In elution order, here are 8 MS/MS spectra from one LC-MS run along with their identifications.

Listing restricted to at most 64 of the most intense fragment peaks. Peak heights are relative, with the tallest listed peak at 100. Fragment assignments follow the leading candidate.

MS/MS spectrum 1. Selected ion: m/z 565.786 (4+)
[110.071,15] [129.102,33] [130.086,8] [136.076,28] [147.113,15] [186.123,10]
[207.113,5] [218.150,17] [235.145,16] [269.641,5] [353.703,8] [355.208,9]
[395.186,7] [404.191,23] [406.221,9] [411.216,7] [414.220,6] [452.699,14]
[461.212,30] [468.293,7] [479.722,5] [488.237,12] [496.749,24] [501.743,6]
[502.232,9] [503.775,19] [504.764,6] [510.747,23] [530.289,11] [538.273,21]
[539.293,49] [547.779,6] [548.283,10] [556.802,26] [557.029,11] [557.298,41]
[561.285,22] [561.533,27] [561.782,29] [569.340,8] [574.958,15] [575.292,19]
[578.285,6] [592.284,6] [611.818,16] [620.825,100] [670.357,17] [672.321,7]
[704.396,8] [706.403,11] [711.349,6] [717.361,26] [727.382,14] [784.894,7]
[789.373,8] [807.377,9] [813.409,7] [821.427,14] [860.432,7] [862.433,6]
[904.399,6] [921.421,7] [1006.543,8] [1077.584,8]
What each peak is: 147.113: y1; 218.150: y2; 355.208: y3; 468.293: y4; 569.340: y5; 706.403: y6; 353.703: y6 2+; 821.427: y7; 411.216: y7 2+; 1006.543: y9; 503.775: y9 2+; 1077.584: y10; 539.293: y10 2+; 620.825: y11 2+; 414.220: y11 3+; 670.357: y12 2+; 727.382: y13 2+; 784.894: y14 2+; 813.409: y15 2+; 574.958: y16 3+; 538.273: b5; 269.641: b5 2+; 807.377: b8; 404.191: b8 2+; 921.421: b9; 461.212: b9 2+; 510.747: b10 2+; 395.186: b11 3+; 129.102: y1-H2O; 130.086: y1-NH3; 530.289: y10-H2O 2+; 611.818: y11-H2O 2+; 406.221: b4-H2O; 904.399: b9-NH3; 452.699: b9-NH3 2+; 501.743: b10-H2O 2+; 502.232: b10-NH3 2+; 711.349: b14-H2O 2+; 561.285: precursor-H2O 4+; 561.533: precursor-NH3 4+; 186.123: int(GK); 110.071: imm. H; 136.076: imm. Y; 561.782: precursor-NH3 4+ M+1; 575.292: y16 3+ M+1
Sequences that fit:
- GTKHNPGDNVYAGKDHTLHAK 0.99
Precursor neutral mass: 2259.115 Da

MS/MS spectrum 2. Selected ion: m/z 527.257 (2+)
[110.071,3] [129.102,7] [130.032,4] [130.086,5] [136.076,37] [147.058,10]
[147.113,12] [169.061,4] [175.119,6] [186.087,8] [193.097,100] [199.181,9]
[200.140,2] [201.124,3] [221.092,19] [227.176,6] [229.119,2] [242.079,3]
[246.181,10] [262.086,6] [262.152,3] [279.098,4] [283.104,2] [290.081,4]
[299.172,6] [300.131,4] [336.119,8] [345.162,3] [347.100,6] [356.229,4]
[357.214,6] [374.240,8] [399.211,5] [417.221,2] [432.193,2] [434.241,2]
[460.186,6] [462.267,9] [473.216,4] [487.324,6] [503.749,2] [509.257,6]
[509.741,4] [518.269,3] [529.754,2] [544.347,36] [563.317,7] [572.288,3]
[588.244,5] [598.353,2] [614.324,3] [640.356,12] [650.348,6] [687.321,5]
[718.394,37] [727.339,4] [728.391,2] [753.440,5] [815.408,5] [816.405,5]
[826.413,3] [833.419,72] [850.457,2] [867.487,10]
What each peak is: 147.113: y1; 246.181: y2; 374.240: y3; 487.324: y4; 544.347: y5; 718.394: y6; 833.419: y7; 221.092: b2; 336.119: b3; 129.102: y1-H2O; 130.086: y1-NH3; 356.229: y3-H2O; 357.214: y3-NH3; 815.408: y7-H2O; 193.097: a2; 262.086: int(DC[+71.0371]-CO); 279.098: int(YD); 290.081: int(DC[+71.0371]); 299.172: int(GLQ); 345.162: int(C[+71.0371]GL); 347.100: int(DC[+71.0371]G); 460.186: int(DC[+71.0371]GL); 473.216: int(C[+71.0371]GLQ); 136.076: imm. Y
Sequences that fit:
- GYDC[+71.0371]GLQVK 0.90
Precursor neutral mass: 1052.499 Da

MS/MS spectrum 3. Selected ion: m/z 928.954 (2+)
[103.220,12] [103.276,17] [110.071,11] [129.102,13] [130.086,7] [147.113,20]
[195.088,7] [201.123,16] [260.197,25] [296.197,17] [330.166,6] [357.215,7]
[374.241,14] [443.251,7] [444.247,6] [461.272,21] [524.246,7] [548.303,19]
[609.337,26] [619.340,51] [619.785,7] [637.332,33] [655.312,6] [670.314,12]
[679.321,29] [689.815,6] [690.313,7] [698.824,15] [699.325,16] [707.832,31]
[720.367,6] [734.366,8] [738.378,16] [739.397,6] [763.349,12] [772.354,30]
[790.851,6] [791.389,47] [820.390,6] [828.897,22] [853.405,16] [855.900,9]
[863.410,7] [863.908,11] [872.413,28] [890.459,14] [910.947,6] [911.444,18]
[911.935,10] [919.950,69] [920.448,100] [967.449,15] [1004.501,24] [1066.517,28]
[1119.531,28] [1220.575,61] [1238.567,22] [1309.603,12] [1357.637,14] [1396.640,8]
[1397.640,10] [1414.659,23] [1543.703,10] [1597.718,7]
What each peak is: 147.113: y1; 260.197: y2; 374.241: y3; 461.272: y4; 548.303: y5; 619.340: y6; 734.366: y7; 791.389: y8; 890.459: y9; 1004.501: y10; 1119.531: y11; 1220.575: y12; 1357.637: y13; 679.321: y13 2+; 1414.659: y14; 707.832: y14 2+; 1543.703: y15; 772.354: y15 2+; 828.897: y16 2+; 872.413: y17 2+; 201.123: b2; 443.251: b4; 637.332: b6; 738.378: b7; 853.405: b8; 967.449: b9; 1066.517: b10; 1238.567: b12; 619.785: b12 2+; 1309.603: b13; 1396.640: b14; 698.824: b14 2+; 1597.718: b16; 855.900: b17 2+; 129.102: y1-H2O; 130.086: y1-NH3; 357.215: y3-NH3; 444.247: y4-NH3; 670.314: y13-H2O 2+; 1397.640: y14-NH3; 699.325: y14-NH3 2+; 763.349: y15-H2O 2+; 820.390: y16-NH3 2+; 863.410: y17-H2O 2+; 296.197: b3-H2O; 720.367: b7-H2O; 689.815: b14-H2O 2+; 690.313: b14-NH3 2+; 790.851: b16-NH3 2+; 609.337: a6; 919.950: precursor-H2O 2+; 920.448: precursor-NH3 2+; 195.088: int(GH); 330.166: int(SIE); 110.071: imm. H; 863.908: y17-H2O 2+ M+1
Sequences that fit:
- ISIEGHTDNVGDASSNLK 0.99
Precursor neutral mass: 1855.893 Da

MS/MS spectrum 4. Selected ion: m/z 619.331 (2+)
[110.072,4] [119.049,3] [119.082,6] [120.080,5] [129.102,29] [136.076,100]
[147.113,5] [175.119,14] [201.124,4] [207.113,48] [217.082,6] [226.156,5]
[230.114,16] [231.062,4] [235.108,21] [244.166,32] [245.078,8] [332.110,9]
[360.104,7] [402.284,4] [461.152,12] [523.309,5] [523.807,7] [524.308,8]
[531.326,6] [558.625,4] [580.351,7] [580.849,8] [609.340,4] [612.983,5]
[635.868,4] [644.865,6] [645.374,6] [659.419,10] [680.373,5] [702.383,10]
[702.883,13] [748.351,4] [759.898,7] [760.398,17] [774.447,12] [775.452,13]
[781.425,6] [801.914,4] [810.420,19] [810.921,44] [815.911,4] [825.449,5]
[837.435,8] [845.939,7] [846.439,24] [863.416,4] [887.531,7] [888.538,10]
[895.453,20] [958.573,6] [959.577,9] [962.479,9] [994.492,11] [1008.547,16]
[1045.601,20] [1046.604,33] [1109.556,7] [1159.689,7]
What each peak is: 175.119: y1; 609.340: y5; 680.373: y6; 781.425: y7; 1008.547: y9; 230.114: b2; 120.080: imm. F
Sequences that fit:
- TQINTATSVFR 0.90
Precursor neutral mass: 1236.647 Da
Another precursor seems to contribute: YATDDEISAIDKEVKR, charge 3, m/z 618.31; its peaks: 235.108: b2; 402.284: y3; 531.326: y4; 659.419: y5; 774.447: y6; 887.531: y7; 958.573: y8; 1045.601: y9

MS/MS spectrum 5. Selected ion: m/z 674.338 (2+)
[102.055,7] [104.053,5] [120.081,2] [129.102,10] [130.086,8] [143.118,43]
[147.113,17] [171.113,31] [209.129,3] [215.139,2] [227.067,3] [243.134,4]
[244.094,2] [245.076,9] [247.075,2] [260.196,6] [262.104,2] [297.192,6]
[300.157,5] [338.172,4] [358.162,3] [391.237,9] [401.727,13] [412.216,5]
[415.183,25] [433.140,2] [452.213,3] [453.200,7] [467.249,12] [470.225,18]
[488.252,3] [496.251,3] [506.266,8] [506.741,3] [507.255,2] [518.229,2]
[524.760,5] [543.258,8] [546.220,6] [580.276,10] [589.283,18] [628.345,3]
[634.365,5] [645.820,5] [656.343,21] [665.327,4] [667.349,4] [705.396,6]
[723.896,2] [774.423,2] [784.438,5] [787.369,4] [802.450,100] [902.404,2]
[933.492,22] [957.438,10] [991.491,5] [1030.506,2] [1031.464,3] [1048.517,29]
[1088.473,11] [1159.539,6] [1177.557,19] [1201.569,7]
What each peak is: 147.113: y1; 260.196: y2; 391.237: y3; 506.266: y4; 634.365: y5; 705.396: y6; 802.450: y7; 401.727: y7 2+; 933.492: y8; 467.249: y8 2+; 1048.517: y9; 524.760: y9 2+; 1177.557: y10; 589.283: y10 2+; 645.820: y11 2+; 171.113: b2; 300.157: b3; 415.183: b4; 546.220: b5; 957.438: b9; 1088.473: b10; 1201.569: b11; 129.102: y1-H2O; 130.086: y1-NH3; 488.252: y4-H2O; 784.438: y7-H2O; 1030.506: y9-H2O; 1159.539: y10-H2O; 580.276: y10-H2O 2+; 143.118: a2; 518.229: a5; 665.327: precursor-H2O 2+; 215.139: int(LE-CO); 227.067: int(ED-H2O); 243.134: int(LE); 245.076: int(ED); 247.075: int(DM); 297.192: int(PAK); 358.162: int(LED); 412.216: int(PAKD); 543.258: int(PAKDM); 656.343: int(PAKDML); 102.055: imm. E; 104.053: imm. M
Sequences that fit:
- GLEDMPAKDMLK 0.99
Precursor neutral mass: 1346.661 Da

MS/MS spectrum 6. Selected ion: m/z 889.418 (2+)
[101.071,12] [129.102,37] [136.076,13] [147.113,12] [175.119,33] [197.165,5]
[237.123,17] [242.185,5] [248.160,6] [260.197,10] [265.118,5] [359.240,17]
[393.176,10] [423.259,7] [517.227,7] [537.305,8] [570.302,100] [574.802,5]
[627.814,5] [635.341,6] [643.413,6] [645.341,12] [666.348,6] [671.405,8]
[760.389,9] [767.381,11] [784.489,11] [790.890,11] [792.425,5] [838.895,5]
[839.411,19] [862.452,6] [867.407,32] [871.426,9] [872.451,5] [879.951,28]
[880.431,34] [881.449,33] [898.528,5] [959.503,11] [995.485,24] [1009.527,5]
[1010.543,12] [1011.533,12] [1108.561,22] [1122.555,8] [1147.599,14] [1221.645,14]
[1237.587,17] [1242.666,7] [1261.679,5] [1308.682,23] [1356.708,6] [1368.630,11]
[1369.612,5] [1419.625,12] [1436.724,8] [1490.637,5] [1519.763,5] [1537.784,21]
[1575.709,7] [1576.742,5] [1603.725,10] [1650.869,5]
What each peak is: 175.119: y1; 359.240: y3; 570.302: y9 2+; 627.814: y10 2+; 838.895: y13 2+; 265.118: b2; 393.176: b3; 1490.637: b12; 1603.725: b13; 959.503: y8-NH3; 1237.587: y10-NH3; 1368.630: y11-NH3; 237.123: a2; 101.071: imm. Q; 136.076: imm. Y
Sequences that fit:
- TYQMDYANRFEAIR 0.90
Precursor neutral mass: 1776.821 Da
Another precursor seems to contribute: KITQSLINNTENYLK, charge 2, m/z 889.99; its peaks: 147.113: y1; 242.185: b2; 260.197: y2; 423.259: y3; 537.305: y4; 666.348: y5; 671.405: b6; 784.489: b7; 995.485: y8; 1108.561: y9; 1221.645: y10; 1242.666: b11; 1308.682: y11; 1356.708: b12; 1537.784: y13; 1650.869: y14

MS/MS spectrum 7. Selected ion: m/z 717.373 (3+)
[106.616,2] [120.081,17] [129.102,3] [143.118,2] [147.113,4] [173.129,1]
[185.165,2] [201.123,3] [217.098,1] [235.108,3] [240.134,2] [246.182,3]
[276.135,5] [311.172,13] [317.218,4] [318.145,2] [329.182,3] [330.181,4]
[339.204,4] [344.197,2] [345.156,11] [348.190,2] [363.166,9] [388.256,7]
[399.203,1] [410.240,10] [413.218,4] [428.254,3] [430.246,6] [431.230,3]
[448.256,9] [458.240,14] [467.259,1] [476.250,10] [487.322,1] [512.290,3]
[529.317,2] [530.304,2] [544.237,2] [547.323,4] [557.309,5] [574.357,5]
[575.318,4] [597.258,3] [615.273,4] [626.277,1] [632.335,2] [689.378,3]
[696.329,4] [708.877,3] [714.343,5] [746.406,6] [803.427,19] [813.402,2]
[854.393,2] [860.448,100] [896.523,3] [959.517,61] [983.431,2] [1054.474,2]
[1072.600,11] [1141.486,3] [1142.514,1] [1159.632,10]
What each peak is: 147.113: y1; 348.190: y3; 626.277: y5; 854.393: y7; 983.431: y8; 1054.474: y9; 1141.486: y10; 896.523: b9; 129.102: y1-H2O; 330.181: y3-H2O
Sequences that fit:
- LKVAGAELNISAEDIDYSNK 0.90
Precursor neutral mass: 2149.097 Da
Another precursor seems to contribute: GAFSLVGGGDSVAAVK, charge 2, m/z 717.89; its peaks: 246.182: y2; 276.135: b3; 317.218: y3; 363.166: b4; 388.256: y4; 476.250: b5; 487.322: y5; 574.357: y6; 575.318: b6; 746.406: y8; 803.427: y9; 860.448: y10; 959.517: y11; 1072.600: y12; 1159.632: y13

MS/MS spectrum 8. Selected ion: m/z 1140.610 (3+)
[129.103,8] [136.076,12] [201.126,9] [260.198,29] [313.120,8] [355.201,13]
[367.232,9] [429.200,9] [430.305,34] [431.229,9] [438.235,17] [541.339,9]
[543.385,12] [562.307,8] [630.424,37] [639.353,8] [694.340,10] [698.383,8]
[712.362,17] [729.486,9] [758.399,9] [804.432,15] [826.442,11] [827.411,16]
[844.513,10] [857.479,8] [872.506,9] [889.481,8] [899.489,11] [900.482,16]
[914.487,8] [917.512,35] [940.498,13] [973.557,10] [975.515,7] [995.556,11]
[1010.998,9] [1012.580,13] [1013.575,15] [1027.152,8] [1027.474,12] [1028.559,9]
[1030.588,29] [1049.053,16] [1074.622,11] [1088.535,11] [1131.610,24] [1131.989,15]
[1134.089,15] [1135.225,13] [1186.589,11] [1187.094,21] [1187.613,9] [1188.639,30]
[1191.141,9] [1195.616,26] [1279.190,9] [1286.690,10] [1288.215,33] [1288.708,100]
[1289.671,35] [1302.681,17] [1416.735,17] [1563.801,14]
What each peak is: 260.198: y2; 430.305: y4; 543.385: y5; 630.424: y6; 729.486: y7; 844.513: y8; 973.557: y9; 1074.622: y10; 1131.610: y11; 1188.639: y12; 1302.681: y13; 1416.735: y14; 1563.801: y15; 1195.616: y23 2+; 804.432: b7; 917.512: b8; 1030.588: b9; 129.103: y1-H2O; 1186.589: y23-H2O 2+; 1187.094: y23-NH3 2+; 431.229: b4-H2O; 899.489: b8-H2O; 900.482: b8-NH3; 1012.580: b9-H2O; 1013.575: b9-NH3; 201.126: int(SL)
Sequences that fit:
- LFTSLQNLLPSGLTLEEFNNGGTEDVSIGILK 0.99
Precursor neutral mass: 3418.808 Da

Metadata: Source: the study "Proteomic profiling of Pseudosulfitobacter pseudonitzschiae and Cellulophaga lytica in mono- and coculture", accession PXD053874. Species in the dataset: Cellulophaga lytica and Pseudosulfitobacter pseudonitzschiae. Conditions of this sample: material: cells from agar colonies; medium: RMAR agar (1.2% agar). Digestion: trypsin. Instrument used: Orbitrap Exploris 480. Fragmentation used: HCD.